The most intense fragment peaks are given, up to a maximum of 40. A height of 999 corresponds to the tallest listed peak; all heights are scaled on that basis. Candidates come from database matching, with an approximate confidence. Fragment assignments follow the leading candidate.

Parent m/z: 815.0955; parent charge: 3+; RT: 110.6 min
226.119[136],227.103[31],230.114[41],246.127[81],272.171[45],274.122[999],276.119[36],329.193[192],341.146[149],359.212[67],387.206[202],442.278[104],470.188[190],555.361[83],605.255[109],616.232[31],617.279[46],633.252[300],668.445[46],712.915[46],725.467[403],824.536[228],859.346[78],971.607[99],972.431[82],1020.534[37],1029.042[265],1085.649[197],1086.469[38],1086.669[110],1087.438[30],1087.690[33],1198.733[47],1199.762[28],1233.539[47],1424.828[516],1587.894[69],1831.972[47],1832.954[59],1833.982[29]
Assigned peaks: int PQ = 226.119, int PE = 227.103, a2 = 246.127, y2 = 272.171, b2 = 274.122, y3 = 329.193, int PQD = 341.146, a3 = 359.212, b3 = 387.206, y4 = 442.278, int PQDE = 470.188, y5 = 555.361, int PQDEY = 633.252, y6 = 668.445, y13^2 = 712.915, y7 = 725.467, y8 = 824.536, y9 = 971.607, y18-NH3^2 = 1020.534, y18^2 = 1029.042, y10 = 1085.649, y11 = 1198.733, y13 = 1424.828, y14 = 1587.894, y16 = 1831.972
Leading candidate: [+43.0058]-VMIPQDEYPEINFVGLLIGPR
ID confidence: very high
Formula: C112H175N27O32S
Calculated mass: 2442.2617 Da
Precursor error: +1.2 ppm
Matched intensity: 85%
Organism: Homo sapiens
Order taken from the database: V1-M2, P4-Q5, D6-E7, P9-E10, P20-R21

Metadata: Species: Homo sapiens. The sample: strain: U2OS; extract: His10-SUMO-2 conjugate purification (denaturing). Cleavage enzyme: trypsin. Fragmented using HCD.